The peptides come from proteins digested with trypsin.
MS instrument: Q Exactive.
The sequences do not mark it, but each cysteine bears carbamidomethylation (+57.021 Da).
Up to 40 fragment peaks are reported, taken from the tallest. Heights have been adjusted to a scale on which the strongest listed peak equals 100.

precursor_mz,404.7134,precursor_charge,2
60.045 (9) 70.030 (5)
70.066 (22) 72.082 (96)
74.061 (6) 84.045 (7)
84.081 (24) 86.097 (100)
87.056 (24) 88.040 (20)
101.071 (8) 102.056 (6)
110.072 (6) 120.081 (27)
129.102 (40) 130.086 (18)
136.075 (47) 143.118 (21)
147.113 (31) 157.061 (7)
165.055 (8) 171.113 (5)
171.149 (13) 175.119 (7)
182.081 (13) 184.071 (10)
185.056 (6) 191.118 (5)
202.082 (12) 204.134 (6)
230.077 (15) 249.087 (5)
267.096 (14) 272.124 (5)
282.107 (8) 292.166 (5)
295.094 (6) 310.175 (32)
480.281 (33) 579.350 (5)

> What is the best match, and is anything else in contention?
NDVGLYK
Estimated confidence: probable
Alternatives: none

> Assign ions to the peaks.
147.113: y1+; 310.175: y2+; 480.281: y4+; 579.350: y5+; 230.077: b2+; 129.102: y1-H2O+; 130.086: y1-NH3+; 292.166: y2-H2O+; 87.056: a1+; 202.082: a2+; 143.118: internal GL-CO; 171.113: internal GL; 272.124: internal DVG; 72.082: imm. V; 84.081: imm. K-NH3; 86.097: imm. L/I; 88.040: imm. D; 136.075: imm. Y